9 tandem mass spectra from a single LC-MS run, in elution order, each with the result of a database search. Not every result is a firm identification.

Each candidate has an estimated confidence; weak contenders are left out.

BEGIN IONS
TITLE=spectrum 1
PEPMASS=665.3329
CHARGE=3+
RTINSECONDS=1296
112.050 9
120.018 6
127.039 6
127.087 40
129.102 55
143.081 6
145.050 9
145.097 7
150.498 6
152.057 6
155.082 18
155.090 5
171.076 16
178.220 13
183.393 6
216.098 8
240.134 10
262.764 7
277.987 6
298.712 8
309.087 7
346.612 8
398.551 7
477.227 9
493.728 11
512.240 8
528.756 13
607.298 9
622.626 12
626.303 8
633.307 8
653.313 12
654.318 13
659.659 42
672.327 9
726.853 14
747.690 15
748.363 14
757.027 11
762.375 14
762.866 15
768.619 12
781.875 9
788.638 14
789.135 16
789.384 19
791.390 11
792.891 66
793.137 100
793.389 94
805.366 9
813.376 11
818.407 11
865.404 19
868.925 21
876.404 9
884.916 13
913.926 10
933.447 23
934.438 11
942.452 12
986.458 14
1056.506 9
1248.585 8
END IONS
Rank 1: KENVAFEQEKEGKSNEK
Conf.: very high
Intensity explained: 22%
Stretches of unproven order: N3-V4, Q8-K10, E11-K13, S14-K17
Peaks accounted for:
129.102 y1-H2O+
240.134 b2-H2O+
477.227 y4+
653.313 y11++
659.659 prec-NH3+++
672.327 b6-NH3+
726.853 y12++
762.375 y13++
791.390 y7+
818.407 b7+
868.925 y15++
933.447 y16++

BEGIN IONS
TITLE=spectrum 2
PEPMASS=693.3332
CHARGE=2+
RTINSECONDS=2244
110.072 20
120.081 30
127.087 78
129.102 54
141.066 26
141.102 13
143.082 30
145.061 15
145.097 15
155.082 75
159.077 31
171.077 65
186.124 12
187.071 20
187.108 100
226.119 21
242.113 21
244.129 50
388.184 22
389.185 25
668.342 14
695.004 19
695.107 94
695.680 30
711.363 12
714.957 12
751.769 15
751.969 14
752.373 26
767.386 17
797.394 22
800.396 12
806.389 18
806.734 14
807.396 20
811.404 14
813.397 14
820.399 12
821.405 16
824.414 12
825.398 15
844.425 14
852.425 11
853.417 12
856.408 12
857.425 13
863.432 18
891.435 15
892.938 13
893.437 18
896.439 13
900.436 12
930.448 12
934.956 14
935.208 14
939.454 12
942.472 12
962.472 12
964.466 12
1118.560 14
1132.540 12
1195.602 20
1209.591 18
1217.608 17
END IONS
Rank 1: no reliable match

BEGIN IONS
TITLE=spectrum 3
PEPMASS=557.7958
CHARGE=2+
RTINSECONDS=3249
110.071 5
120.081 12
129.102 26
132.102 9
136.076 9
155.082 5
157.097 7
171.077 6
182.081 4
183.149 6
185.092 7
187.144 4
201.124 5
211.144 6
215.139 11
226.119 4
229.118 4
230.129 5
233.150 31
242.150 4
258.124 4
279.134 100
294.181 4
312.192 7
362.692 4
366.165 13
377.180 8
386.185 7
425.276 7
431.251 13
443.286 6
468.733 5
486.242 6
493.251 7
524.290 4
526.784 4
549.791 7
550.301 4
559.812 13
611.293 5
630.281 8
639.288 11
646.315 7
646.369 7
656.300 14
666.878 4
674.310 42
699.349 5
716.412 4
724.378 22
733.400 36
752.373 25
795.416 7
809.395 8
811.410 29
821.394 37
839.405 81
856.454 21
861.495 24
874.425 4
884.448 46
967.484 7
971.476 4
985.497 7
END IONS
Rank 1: no peptide assigned

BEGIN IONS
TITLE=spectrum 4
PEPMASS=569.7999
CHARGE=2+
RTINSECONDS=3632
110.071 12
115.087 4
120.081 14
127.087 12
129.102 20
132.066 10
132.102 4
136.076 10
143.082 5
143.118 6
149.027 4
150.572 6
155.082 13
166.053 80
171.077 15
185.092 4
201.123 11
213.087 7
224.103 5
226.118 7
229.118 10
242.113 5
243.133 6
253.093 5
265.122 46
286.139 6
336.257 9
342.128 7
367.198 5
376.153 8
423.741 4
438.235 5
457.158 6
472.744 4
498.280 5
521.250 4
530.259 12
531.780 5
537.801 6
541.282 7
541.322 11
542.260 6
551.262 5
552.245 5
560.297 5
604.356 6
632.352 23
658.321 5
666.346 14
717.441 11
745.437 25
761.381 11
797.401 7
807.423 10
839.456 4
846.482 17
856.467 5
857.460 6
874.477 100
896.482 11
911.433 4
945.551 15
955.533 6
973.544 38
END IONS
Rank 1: QRTFVLEVM(+15.99)
Conf.: high
Intensity explained: 56%
Stretches of unproven order: Q1-V5
Peaks accounted for:
120.081 immonium F
166.053 y1+
201.123 y2-CH4SO+
229.118 EV internal
243.133 LE internal
265.122 y2+
376.153 y3-H2O+
537.801 prec-CH4SO++
604.356 a5+
632.352 b5+
717.441 a6+
745.437 b6+
846.482 a7+
856.467 b7-H2O+
874.477 b7+
945.551 a8+
955.533 b8-H2O+
973.544 b8+

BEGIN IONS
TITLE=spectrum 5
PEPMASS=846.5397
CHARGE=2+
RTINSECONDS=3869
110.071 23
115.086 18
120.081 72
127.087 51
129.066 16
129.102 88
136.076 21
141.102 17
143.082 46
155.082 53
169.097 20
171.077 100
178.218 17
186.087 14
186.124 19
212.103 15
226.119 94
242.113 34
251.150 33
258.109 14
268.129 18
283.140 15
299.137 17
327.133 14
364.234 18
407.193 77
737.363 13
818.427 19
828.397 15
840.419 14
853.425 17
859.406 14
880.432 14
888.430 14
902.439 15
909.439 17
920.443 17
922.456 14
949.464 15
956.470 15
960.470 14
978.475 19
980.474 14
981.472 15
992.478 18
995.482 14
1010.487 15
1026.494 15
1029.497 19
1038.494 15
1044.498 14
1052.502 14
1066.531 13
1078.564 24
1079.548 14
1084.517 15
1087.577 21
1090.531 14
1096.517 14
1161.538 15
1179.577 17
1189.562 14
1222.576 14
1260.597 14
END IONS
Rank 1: no reliable match

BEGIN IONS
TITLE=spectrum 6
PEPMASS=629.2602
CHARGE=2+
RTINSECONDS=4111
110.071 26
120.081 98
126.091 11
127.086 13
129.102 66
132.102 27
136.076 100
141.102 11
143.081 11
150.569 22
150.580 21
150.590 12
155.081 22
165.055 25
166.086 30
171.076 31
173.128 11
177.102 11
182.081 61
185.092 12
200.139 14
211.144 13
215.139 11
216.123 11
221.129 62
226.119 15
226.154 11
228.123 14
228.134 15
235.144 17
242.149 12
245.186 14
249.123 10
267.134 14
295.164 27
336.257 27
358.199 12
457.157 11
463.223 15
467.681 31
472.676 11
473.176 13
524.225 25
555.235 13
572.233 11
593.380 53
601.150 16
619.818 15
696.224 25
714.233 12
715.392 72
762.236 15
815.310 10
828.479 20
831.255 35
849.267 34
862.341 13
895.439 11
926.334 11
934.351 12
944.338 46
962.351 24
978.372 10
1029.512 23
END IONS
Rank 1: unknown

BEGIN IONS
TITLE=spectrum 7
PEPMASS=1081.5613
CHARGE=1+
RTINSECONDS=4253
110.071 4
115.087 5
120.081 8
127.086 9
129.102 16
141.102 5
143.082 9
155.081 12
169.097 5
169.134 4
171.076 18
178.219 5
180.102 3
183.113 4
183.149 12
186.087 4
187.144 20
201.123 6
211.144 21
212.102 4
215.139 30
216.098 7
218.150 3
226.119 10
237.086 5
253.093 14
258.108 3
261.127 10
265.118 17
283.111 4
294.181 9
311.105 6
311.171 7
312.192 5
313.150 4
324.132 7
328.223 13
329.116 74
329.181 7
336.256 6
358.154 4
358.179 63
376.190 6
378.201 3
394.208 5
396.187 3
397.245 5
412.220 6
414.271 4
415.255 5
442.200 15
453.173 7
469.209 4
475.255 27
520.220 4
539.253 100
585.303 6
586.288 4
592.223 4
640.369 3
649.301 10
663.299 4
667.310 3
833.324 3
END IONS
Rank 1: TILSQPLM(+15.99)Y
Conf.: high
Intensity explained: 56%
Stretches of unproven order: T1-I2, M8-Y9
Peaks accounted for:
187.144 a2+
215.139 b2+
265.118 y2-CH4SO+
311.105 y2-H2O+
311.171 LSQ-H2O internal
313.150 SQP internal
328.223 b3+
329.116 y2+
329.181 LSQ internal
358.179 PLM(+15.99) internal
378.201 y3-CH4SO+
397.245 b4-H2O+
415.255 b4+
442.200 y3+
475.255 y4-CH4SO+
539.253 y4+
640.369 b6+
667.310 y5+

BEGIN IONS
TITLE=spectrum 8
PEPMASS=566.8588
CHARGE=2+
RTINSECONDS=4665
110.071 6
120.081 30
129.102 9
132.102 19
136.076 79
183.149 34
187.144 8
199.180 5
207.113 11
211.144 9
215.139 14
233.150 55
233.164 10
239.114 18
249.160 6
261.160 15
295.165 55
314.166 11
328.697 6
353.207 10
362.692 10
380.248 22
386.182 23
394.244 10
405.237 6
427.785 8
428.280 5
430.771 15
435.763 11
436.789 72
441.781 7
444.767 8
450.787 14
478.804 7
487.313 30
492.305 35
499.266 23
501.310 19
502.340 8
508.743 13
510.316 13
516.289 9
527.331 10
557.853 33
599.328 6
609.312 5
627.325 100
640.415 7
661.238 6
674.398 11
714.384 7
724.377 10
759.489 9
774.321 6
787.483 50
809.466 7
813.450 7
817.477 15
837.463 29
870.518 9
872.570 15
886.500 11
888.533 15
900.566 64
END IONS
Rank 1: ERLKFLLTL
Conf.: high
Intensity explained: 34%
Stretches of unproven order: R2-K4
Peaks accounted for:
120.081 immonium F
132.102 y1+
215.139 y2-H2O+
233.150 y2+
328.697 b5-H2O++
394.244 b6++
441.781 b7-H2O++
450.787 b7++
492.305 b8-H2O++
501.310 b8++
502.340 y8++
527.331 b4+
557.853 prec-H2O++
674.398 b5+
759.489 a6+
787.483 b6+
872.570 a7+
900.566 b7+
Probable second peptide in the scan: THFLQPIYL, 2+, precursor 566.31. Ions: b2+ 239.114, y2+ 295.165, b3+ 386.182, b4+ 499.266, b5+ 627.325, b6+ 724.377, b7+ 837.463

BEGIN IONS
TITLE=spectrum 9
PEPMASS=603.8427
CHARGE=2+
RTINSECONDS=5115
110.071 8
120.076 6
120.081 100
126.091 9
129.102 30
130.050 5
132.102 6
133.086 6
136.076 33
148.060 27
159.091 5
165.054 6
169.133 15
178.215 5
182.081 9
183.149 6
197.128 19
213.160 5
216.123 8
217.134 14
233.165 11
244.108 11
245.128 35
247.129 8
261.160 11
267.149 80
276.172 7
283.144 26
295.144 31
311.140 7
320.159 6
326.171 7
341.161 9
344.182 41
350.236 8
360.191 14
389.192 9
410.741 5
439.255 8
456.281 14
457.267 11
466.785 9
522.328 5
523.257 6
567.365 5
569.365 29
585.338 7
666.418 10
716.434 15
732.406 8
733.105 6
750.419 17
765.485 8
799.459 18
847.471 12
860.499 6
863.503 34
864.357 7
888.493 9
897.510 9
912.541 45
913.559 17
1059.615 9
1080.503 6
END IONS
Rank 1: unidentified

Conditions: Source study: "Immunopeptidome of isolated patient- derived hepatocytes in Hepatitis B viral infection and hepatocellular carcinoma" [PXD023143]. Sample species: Homo sapiens. Experimental condition: extract: HLA-I bound peptides (immunoprecipitation). There was no protease digestion in this experiment. How were the spectra acquired? On Orbitrap Fusion Lumos, using HCD.